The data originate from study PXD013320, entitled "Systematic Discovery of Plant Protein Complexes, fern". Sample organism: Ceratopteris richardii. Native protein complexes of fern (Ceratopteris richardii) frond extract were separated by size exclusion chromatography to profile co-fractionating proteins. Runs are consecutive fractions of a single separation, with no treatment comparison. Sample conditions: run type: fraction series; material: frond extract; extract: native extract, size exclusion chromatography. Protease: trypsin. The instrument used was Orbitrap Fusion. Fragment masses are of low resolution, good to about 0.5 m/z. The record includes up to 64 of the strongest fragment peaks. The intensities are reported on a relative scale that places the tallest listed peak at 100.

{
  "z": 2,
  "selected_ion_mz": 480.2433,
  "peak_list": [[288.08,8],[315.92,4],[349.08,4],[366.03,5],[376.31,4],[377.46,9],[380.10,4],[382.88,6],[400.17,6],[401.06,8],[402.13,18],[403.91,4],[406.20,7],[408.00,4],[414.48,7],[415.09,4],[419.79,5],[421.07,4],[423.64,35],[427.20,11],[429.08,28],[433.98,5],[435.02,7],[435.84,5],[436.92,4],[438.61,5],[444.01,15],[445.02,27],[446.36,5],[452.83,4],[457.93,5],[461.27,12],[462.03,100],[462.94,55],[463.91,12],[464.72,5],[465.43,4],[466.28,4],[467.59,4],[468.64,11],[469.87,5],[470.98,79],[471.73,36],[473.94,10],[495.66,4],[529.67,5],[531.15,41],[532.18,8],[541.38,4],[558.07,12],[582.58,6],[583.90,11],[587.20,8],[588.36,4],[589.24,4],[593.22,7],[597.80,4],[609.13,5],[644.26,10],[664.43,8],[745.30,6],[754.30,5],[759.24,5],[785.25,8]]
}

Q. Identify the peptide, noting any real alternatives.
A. (ac)-ASDLENLR - confident

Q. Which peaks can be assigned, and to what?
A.
- 470.98: precursor-H2O++
- 531.15: y_4+
- 423.64: y_7++
- 429.08: b_4+
- 402.13: y_3+
- 558.07: b_5+
- 644.26: y_5+
- 401.06: a_4+
- 532.18: y_4+ M+1
- 785.25: b_7+
- 759.24: y_6+
- 315.92: b_3+